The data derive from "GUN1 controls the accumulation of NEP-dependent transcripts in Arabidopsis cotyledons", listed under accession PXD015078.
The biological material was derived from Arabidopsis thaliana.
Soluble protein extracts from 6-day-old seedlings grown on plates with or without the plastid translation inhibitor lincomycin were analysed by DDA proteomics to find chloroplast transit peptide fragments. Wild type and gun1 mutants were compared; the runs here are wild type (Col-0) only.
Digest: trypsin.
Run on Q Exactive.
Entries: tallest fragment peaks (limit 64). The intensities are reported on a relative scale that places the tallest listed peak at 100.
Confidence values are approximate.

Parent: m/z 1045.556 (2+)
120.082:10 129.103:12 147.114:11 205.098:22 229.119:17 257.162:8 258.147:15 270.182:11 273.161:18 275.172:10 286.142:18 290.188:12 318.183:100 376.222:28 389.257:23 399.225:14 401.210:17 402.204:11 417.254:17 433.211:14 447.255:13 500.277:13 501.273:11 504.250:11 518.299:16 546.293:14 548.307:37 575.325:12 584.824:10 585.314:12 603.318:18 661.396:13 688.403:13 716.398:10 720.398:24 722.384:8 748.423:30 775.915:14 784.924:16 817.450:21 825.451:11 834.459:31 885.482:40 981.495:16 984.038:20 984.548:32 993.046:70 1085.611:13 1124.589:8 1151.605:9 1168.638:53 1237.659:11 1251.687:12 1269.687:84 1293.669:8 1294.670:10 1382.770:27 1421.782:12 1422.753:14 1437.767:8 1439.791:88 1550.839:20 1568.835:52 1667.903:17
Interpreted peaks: no assignments
Peptide call: unidentified